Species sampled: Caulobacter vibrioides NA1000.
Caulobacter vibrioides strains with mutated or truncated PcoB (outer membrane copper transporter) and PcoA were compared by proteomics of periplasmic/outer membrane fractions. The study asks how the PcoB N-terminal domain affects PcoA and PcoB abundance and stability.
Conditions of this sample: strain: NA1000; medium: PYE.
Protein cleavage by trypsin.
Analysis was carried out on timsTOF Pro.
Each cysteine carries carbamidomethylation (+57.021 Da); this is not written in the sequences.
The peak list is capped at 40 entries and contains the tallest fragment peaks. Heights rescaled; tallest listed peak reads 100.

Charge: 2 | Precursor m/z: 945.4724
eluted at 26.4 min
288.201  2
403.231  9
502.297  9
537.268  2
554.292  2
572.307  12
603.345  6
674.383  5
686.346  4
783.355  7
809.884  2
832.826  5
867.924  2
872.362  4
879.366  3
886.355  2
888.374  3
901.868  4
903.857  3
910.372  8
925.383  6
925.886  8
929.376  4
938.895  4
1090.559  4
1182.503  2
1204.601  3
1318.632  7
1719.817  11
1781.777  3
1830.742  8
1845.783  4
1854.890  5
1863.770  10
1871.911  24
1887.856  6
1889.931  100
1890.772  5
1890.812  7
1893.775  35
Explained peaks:
- y2, 288.201
- y3, 403.231
- y4, 502.297
- y11-NH3++, 537.268
- b6-H2O, 554.292
- b6, 572.307
- y5, 603.345
- y6, 674.383
- b7, 686.346
- b8-NH3, 783.355
- y16++, 809.884
- y11, 1090.559
- y12, 1204.601
- y13, 1318.632
- y17, 1719.817
- precursor, 1889.931
Leading candidate: GITSNVNNGSNGTATVDLR
Reliability: almost certain, 99%
Mods: none
Calculated mass: 1888.9239 Da
Mass error: +3.4 ppm
Intensity explained: 53%
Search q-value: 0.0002
From protein: TonB-dependent receptor (CCNA_02910, A0A0H3CBS1)
Protein positions: 88-106
Observed mass: 1888.930 Da
Residues the ladder does not order: G1-I2, S4-V6, G9-T13, L18-R19